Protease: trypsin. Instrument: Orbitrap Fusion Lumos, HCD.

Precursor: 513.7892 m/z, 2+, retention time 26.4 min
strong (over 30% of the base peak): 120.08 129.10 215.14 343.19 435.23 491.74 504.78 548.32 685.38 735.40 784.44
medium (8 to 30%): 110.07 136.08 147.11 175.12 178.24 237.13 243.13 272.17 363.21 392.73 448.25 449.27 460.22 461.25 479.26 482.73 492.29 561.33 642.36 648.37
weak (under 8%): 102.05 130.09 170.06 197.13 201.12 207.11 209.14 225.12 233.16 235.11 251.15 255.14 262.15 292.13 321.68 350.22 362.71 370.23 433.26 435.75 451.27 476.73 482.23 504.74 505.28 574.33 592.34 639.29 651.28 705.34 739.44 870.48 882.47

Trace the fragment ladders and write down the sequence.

The precursor is at m/z 513.7892, its charge is 2+, and its neutral mass is 1025.564 Da.

y ions read from the C-terminal end; the starting point is water plus a proton (19.018):
y1 175.12: +156.10 = R
y2 272.17: +97.05 = P
y3 435.23: +163.06 = Y
y4 548.32: +113.09 = L/I
y5 685.38: +137.06 = H
y6 784.44: +99.06 = V
Last y ion to MH+: 242.13 = a gap consistent with E + L/I, or K + N

b ladder, starting at 1.007 for a proton, read from the N-terminus:
b2 243.13: +242.12 = a gap consistent with E + L/I, or K + N
b4 479.26: +236.13 = a gap consistent with H + V
b5 592.34: +113.08 = L/I
What is left from the last b ion to MH+ less water: 416.22 = an open gap

From these steps alone: <gap 242.12>VHLYPR. Any L could be I.

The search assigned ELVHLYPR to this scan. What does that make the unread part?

EL weighs 242.127, for the gap of 242.12.
The whole peptide comes to 1025.566 Da, against 1025.564 measured.

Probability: 0.99
Annotation:
* 343.19 = y5++
* 504.78 = precursor-H2O++
* 548.32 = y4
* 685.38 = y5
* 435.23 = y3
* 784.44 = y6
* 215.14 = a2
* 392.73 = y6++
* 110.07 = H immonium
* 243.13 = b2
* 272.17 = y2
* 136.08 = Y immonium
* 175.12 = y1
* 461.25 = b4-H2O
* 479.26 = b4
* 449.27 = y7++
* 237.13 = int(VH)
* 102.05 = a1
* 251.15 = int(HL)
* 255.14 = y2-NH3
* 225.12 = b2-H2O
* 592.34 = b5
* 574.33 = b5-H2O
* 350.22 = int(LVH)
* 505.28 = precursor-NH3++
* 209.14 = int(VH-CO)
* 451.27 = a4
Probably co-isolated: SGFSSISVSR (2+), giving y2 262.15, b3 292.13, y4 448.25, y5 561.33, y6 648.37, y7 735.40, y8 882.47